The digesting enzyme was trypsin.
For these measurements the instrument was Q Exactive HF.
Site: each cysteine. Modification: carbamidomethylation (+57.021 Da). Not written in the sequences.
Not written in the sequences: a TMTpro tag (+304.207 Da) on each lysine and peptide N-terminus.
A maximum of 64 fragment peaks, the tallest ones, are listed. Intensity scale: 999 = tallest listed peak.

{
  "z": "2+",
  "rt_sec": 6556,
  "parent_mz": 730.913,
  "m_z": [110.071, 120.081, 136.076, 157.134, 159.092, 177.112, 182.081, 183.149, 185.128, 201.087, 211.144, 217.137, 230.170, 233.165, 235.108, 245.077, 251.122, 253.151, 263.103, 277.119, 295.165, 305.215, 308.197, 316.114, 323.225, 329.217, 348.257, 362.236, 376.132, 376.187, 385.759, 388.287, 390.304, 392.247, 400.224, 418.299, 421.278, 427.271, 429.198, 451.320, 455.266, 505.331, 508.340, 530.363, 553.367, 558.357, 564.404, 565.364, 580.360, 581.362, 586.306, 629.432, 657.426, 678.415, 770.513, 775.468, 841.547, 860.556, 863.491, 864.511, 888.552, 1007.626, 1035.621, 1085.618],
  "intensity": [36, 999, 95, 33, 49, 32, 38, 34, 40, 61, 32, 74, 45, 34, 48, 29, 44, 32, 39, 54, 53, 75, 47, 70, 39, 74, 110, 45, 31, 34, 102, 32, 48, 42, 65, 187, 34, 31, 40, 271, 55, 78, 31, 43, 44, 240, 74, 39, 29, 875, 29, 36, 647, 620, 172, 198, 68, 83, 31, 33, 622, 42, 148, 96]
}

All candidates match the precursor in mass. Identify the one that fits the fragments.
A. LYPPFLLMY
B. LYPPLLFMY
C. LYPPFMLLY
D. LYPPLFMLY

Option: D; peptide: LYPPLFMLY.

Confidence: 99%
Annotated peaks:
mz,ion
120.081,imm. F
136.076,imm. Y
182.081,y1
183.149,int PL-CO
211.144,int PL
295.165,y2
305.215,tag ion
308.197,int PPL
390.304,a1
418.299,b1
455.266,int PPLF
553.367,a2
581.362,b2
586.306,int PPLFM
678.415,b3
775.468,b4
860.556,a5
888.552,b5
1007.626,a6
1035.621,b6